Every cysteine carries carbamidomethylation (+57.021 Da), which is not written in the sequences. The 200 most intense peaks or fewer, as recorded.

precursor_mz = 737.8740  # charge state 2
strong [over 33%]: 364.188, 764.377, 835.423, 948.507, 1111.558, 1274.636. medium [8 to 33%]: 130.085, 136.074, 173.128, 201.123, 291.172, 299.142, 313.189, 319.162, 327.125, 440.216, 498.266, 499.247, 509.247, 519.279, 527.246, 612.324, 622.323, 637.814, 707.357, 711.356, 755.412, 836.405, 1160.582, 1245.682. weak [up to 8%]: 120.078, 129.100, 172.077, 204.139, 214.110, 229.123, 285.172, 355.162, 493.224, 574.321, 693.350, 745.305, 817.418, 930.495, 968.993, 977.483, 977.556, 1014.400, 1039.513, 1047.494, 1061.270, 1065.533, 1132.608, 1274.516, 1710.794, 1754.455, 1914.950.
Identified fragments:
ion	m/z
y7	707.36
y8 +G	764.38
y9 +A	835.42
y10 +I	948.51
y11 +Y	1111.56
y12 +Y	1274.64
y12^2+	637.81
b2 +SI	201.12
b3 +Y	364.19
b4 +Y	527.25
y1-NH3	130.09
y6-H2O	574.32
y9-H2O	817.42
y10-H2O	930.50
b4-H2O	509.25
b5-H2O	622.32
b6-H2O	693.35
b10-H2O	1065.53
a2	173.13
internal IYY	440.22
Imm-Y	136.07
Top hit: SIYYIAGDSLSSAK
Assignment confidence: 0.90
Mods: none
Formula: C66H103N15O23
Calculated mass: 1473.7351 Da
Observed mass: 1473.733 Da
Order taken from the database: S1-I2, D8-K14

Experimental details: Sample conditions: organism: Hordeum vulgare; strain: Golden Promise; material: embryo; extract: phosphopeptide enrichment (HAMMOC, titania). Proteolysis: trypsin. Measurements were performed with TripleTOF 5600 as the instrument.